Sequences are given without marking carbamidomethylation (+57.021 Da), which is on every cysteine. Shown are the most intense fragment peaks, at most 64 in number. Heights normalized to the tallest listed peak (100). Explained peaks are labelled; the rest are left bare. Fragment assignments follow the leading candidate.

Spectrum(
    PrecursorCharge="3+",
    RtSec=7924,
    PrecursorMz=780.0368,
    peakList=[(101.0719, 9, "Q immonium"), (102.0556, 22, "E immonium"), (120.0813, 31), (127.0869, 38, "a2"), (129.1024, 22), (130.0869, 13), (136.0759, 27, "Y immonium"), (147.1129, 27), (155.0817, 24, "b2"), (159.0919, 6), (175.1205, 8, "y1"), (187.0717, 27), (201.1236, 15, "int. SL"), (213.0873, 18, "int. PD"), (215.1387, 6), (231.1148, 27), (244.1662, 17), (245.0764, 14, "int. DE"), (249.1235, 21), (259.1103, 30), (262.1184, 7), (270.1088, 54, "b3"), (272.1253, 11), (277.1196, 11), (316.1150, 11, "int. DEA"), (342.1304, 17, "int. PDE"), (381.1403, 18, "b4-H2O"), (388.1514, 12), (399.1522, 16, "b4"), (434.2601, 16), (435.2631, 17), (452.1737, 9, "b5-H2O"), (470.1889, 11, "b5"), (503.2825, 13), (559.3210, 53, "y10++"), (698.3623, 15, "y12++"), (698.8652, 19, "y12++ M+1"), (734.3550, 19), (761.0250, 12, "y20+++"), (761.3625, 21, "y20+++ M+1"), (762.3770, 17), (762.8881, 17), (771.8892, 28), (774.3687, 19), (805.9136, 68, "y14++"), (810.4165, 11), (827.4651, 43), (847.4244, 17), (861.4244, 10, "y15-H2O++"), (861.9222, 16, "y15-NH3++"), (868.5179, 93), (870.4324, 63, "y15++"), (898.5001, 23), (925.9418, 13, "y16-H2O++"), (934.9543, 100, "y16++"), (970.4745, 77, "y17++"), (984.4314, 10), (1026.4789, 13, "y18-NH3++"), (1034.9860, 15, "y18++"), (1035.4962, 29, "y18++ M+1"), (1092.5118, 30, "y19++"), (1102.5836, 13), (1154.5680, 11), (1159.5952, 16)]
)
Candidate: GPDEAEESQYDSGIESLRSLR [90%]
Mass error: +7.1 ppm
Bond coverage: 10 of 20
From protein: NF-kappa-B inhibitor epsilon (NFKBIE, O00221)
Position in protein: 146-166
Taxon: Homo sapiens
Precursor neutral mass: 2337.089 Da

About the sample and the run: The sample is from Homo sapiens. Sample conditions: material: colorectal tissue, microdissected cells (FFPE); clinical group: adenoma. Cleavage enzyme: trypsin. MS/MS fragmentation: HCD.